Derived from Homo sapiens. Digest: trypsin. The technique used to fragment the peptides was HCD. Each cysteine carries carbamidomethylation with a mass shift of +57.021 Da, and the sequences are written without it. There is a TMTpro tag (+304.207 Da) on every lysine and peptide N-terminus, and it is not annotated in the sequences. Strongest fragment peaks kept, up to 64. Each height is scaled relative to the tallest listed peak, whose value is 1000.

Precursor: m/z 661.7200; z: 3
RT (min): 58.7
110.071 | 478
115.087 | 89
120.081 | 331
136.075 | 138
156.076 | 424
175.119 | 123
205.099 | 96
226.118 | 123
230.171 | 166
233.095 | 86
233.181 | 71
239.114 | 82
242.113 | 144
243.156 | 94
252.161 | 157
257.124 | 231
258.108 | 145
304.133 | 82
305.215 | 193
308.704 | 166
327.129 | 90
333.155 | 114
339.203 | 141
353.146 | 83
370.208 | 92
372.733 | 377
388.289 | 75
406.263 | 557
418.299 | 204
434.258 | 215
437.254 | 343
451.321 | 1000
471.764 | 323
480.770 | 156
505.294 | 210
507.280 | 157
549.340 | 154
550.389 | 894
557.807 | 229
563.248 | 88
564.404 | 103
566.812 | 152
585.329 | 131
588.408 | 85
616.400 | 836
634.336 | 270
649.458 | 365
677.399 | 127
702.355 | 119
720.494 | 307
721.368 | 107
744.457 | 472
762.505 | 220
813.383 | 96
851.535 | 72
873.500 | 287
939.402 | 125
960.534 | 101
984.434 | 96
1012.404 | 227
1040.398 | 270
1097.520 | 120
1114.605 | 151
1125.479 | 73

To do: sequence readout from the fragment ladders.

For precursor m/z 661.7200 and charge 3+: neutral mass 1982.138 Da.

y series, read from the C-terminus, starting from water plus a proton (19.018):
y1 451.321: +432.303 = K(+304.21)
y2 550.389: +99.068 = V
y3 649.458: +99.069 = V
y4 720.494: +71.036 = A
y5 851.535: +131.041 = M
How far from the last y ion to MH+? 1131.61 = a gap (residues unknown)

b series (read from the N-terminus; start 1.007, a proton):
b1 406.263: +405.256 = T with the terminal +304.21
b3 616.400: +210.137 = possibly L/I + P (order not shown)
b4 744.457: +128.057 = Q
b5 873.500: +129.043 = E
b6 960.534: +87.034 = S

Between the cleavages of b 960.534 and y 851.535, by the precursor mass: 172.08 = possibly A + T (order not shown)

Partial sequence: T(210.137 Da)QES(172.08 Da)MAVVK.

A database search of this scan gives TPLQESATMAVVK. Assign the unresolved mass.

- PL: calculated 210.137, observed 210.137
- AT: calculated 172.085, observed 172.08
The whole peptide comes to 1982.137 Da, against 1982.138 measured.

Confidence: 99%
Annotation: 451.321 -> y1, 550.389 -> y2, 649.458 -> y3, 720.494 -> y4, 851.535 -> y5, 406.263 -> b1, 616.400 -> b3, 744.457 -> b4, 873.500 -> b5, 960.534 -> b6, 1114.605 -> b8-18, 588.408 -> a3, 304.133 -> internal-ATM, 339.203 -> internal-PLQ, 305.215 -> whole tag